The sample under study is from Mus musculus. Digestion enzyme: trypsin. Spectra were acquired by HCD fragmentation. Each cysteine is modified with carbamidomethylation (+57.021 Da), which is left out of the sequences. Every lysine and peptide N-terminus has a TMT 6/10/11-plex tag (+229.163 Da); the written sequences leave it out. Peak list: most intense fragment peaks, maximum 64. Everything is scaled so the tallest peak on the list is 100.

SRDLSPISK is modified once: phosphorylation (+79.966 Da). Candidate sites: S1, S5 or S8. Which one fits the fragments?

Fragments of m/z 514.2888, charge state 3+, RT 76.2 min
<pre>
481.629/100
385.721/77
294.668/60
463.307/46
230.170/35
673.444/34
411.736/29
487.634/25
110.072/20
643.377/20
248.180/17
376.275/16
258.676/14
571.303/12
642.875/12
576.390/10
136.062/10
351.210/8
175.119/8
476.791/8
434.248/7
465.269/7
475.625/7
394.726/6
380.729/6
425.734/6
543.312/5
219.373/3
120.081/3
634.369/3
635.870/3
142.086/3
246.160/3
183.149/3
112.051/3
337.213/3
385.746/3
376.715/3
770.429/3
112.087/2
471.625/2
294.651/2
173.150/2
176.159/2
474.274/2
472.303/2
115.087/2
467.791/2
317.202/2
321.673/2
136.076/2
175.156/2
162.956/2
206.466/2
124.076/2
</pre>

SRDLS[Phospho]PISK, with S5 as the site. y(2) at 463.307, y(3) at 576.390 and y(4) at 673.444 can be explained by S5 but not by S8. b(3)(2+) at 294.668, b(1) at 317.202 and b(4)(2+) at 351.210: consistent with S5, not with S1.

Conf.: confident, 99%
Labelled peaks:
481.629 → p-H3PO4(3+)
385.721 → b(5)-H3PO4(2+)
294.668 → b(3)(2+)
463.307 → y(2)
230.170 → tag ion
673.444 → y(4)
376.275 → y(1)
571.303 → b(3)-NH3
576.390 → y(3)
351.210 → b(4)(2+)
434.248 → b(6)-H3PO4(2+)
770.429 → b(5)-H3PO4
112.087 → imm. R-NH3
317.202 → b(1)